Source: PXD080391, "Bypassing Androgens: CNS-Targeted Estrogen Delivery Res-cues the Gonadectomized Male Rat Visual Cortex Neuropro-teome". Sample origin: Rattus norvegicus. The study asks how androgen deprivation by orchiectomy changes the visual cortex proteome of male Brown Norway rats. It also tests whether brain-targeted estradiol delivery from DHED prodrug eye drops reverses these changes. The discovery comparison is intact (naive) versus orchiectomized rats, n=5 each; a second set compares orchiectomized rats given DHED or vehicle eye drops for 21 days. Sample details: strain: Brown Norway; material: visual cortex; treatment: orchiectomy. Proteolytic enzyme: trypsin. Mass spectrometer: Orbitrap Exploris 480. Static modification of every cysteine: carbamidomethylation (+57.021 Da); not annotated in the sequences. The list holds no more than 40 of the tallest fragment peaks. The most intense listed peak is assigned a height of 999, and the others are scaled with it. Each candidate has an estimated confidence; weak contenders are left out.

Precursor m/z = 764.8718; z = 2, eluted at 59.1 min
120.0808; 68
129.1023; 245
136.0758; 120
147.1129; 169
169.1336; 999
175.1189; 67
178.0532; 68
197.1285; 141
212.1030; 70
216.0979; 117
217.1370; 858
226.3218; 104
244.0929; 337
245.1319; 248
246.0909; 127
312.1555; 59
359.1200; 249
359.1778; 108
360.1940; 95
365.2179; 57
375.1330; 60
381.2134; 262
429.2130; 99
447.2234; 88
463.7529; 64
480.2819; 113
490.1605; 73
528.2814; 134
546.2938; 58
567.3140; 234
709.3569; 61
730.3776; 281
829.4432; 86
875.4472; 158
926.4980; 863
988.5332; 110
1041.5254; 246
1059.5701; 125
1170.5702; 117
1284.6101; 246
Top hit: LMNEDPVYSVYAK (very high)
Modifications: none
Molecular formula: C69H105N15O22S
Precursor error: +0.7 ppm
Bond coverage: 10 of 12
Protein: RCG55706 (Stam, A0A0G2K9W6)
Protein positions: 376-388
Taxon: Rattus norvegicus
Residues whose order the peaks leave open: L1-M2, Y11-A12
Explained peaks:
m/z 129.1023: y1-H2O
m/z 136.0758: immonium Y
m/z 147.1129: y1
m/z 169.1336: internal PV-CO
m/z 197.1285: internal PV
m/z 216.0979: internal NE-CO
m/z 217.1370: a2
m/z 244.0929: internal NE
m/z 245.1319: b2
m/z 246.0909: internal MN
m/z 312.1555: internal DPV
m/z 359.1200: internal NED
m/z 359.1778: b3
m/z 360.1940: internal PVY
m/z 375.1330: internal MNE
m/z 381.2134: y3
m/z 447.2234: internal PVYS
m/z 463.7529: y8(2+)
m/z 480.2819: y4
m/z 490.1605: internal MNED
m/z 546.2938: internal PVYSV
m/z 567.3140: y5
m/z 709.3569: internal PVYSVY
m/z 730.3776: y6
m/z 829.4432: y7
m/z 926.4980: y8
m/z 1041.5254: y9
m/z 1170.5702: y10
m/z 1284.6101: y11